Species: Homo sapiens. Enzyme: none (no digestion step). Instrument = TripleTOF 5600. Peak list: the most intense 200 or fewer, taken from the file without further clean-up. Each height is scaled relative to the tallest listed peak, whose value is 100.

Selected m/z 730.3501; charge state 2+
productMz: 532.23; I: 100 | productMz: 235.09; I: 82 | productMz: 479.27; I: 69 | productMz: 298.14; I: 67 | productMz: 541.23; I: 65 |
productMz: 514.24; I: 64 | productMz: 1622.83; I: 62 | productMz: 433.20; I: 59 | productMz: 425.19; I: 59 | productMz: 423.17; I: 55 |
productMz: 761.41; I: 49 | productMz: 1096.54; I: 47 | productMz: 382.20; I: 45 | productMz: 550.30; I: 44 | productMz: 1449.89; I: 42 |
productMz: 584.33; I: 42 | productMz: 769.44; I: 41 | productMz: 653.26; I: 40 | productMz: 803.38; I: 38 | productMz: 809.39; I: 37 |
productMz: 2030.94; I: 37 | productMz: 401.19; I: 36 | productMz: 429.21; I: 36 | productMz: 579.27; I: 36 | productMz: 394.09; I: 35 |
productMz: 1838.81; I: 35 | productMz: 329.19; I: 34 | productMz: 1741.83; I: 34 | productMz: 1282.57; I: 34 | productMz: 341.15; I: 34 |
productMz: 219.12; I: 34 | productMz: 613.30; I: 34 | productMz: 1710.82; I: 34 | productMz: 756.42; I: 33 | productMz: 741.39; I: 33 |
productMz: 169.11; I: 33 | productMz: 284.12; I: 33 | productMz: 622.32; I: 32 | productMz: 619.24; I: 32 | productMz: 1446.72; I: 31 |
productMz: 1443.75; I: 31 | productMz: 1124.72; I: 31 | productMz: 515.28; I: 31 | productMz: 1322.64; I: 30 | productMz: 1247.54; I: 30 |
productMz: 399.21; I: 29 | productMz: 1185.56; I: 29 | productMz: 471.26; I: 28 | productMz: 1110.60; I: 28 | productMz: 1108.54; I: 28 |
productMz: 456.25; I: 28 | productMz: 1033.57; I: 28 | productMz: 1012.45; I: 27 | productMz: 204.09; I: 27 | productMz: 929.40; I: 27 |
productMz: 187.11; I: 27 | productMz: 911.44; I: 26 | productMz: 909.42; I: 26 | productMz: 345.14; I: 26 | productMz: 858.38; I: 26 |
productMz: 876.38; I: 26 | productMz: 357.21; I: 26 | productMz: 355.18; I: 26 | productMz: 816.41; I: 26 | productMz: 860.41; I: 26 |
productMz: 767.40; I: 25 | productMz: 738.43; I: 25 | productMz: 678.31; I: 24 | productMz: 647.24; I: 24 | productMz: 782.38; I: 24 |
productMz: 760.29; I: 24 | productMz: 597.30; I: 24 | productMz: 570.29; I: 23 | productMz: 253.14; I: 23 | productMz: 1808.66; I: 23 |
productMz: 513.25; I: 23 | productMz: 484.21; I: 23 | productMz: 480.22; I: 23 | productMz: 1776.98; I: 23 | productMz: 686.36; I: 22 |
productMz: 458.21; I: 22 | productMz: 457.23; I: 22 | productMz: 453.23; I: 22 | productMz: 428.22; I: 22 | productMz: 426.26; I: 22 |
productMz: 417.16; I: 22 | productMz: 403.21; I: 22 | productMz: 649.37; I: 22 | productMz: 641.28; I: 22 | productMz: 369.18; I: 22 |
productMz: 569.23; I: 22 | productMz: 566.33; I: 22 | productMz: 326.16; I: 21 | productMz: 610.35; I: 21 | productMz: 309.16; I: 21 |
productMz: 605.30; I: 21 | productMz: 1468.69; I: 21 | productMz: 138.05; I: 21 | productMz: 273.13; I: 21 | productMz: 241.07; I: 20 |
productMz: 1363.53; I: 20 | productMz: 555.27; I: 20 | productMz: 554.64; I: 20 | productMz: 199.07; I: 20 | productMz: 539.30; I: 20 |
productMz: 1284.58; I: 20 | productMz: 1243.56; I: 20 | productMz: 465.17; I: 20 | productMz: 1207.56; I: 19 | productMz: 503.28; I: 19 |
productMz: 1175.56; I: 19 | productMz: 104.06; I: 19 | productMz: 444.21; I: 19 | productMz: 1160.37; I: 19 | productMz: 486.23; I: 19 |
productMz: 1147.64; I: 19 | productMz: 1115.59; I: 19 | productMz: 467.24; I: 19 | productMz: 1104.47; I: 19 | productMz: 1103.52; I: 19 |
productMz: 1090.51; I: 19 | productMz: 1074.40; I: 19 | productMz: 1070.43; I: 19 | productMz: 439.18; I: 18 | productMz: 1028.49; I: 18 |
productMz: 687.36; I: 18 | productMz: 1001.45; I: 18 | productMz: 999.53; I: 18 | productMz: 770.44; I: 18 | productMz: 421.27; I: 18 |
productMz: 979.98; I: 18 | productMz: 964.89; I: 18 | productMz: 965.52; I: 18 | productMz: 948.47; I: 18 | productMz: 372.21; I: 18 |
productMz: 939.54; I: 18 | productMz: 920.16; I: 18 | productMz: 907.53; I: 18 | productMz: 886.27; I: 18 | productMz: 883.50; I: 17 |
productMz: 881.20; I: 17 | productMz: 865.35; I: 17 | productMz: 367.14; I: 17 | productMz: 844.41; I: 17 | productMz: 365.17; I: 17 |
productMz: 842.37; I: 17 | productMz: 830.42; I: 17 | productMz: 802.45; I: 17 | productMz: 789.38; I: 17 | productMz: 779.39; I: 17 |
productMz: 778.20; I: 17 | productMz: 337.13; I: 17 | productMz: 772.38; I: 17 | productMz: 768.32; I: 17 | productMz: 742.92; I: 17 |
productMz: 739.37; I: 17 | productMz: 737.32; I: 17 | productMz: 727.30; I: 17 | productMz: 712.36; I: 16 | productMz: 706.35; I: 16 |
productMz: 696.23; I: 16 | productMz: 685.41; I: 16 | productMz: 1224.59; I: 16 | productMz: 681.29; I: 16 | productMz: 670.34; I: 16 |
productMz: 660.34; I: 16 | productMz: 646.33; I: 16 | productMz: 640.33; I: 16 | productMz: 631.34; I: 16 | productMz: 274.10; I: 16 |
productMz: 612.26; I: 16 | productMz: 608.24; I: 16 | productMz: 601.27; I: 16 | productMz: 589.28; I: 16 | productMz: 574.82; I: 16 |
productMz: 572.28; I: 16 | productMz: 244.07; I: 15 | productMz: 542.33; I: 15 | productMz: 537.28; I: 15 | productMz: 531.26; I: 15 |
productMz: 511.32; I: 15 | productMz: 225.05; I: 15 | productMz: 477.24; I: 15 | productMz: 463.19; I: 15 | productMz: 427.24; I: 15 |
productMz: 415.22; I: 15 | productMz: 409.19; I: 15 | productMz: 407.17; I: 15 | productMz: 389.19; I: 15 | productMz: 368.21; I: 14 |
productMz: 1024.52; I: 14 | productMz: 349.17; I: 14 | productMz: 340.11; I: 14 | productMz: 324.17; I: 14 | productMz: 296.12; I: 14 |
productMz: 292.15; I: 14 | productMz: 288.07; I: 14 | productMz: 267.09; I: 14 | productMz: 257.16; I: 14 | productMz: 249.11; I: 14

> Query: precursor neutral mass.
The calculation (m/z − 1.00728) × 2 returns 1458.686 Da.

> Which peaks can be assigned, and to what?
235.09 y2 | 357.21 b4 | 417.16 y4-H2O | 453.23 b5-H2O | 471.26 b5 | 532.23 y5 | 566.33 b6-H2O | 584.33 b6 | 647.24 y6 | 685.41 b7 | 738.43 b8-H2O | 739.37 b8-NH3 | 756.42 b8 | 858.38 y9-H2O | 876.38 y9 | 911.44 b10-NH3 | 1096.54 b12 | 1103.52 y11 | 1185.56 y12-NH3 | 1207.56 b13-H2O | 1284.58 y13-NH3

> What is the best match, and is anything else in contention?
ASVVNLTAGDPAETD
Certainty: 0.99